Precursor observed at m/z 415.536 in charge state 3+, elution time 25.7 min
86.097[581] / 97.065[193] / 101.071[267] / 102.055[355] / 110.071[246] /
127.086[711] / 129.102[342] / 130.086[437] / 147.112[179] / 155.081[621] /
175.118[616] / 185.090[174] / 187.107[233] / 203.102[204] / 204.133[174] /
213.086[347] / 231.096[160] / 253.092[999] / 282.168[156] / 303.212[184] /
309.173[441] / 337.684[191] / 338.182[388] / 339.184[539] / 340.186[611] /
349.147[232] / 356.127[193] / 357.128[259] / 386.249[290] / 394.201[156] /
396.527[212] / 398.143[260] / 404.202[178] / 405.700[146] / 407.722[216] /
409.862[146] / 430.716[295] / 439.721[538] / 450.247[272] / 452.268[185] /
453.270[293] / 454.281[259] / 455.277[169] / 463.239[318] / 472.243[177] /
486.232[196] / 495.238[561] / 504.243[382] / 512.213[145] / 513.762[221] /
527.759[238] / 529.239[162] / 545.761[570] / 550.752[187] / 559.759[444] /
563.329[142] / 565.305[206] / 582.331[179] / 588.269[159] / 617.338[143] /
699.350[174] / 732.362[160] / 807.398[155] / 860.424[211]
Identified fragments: 86.097: immonium L/I; 102.055: immonium E; 127.086: a2; 155.081: b2; 175.118: y1; 282.168: y4 2+; 303.212: y2; 337.684: y5-H2O 2+; 349.147: b4-H2O; 386.249: y3-CH4SO; 394.201: p-CH4SO 3+; 396.527: y10 3+; 404.202: y6 2+; 407.722: y7-CH4SO 2+; 409.862: p-NH3 3+; 430.716: y7-H2O 2+; 439.721: y7 2+; 450.247: y3; 472.243: y8-CH4SO 2+; 495.238: y8-H2O 2+; 504.243: y8 2+; 513.762: y9-CH4SO 2+; 545.761: y9 2+; 563.329: y4; 807.398: y6; 860.424: y7-H2O
Proposed sequence: GPT[-18.0106]EADELM[+15.9949]KR (low) or GPTE[-18.0106]ADELM[+15.9949]KR (very low)
These differ only in where the modification sits.
Source protein: Glucose-6-phosphate 1-dehydrogenase (G6PD, P11413)
Protein positions: 488-498
Species: Homo sapiens

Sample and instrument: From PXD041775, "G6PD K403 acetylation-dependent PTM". Species: Homo sapiens. Sample conditions: strain: HEK293T; material: immunoprecipitated Flag-tagged G6PD (gel band); extract: anti-Flag immunoprecipitation, in-gel tryptic digest. Peptides were produced with trypsin as the protease. Fragmentation by HCD; spectra measured on Q Exactive.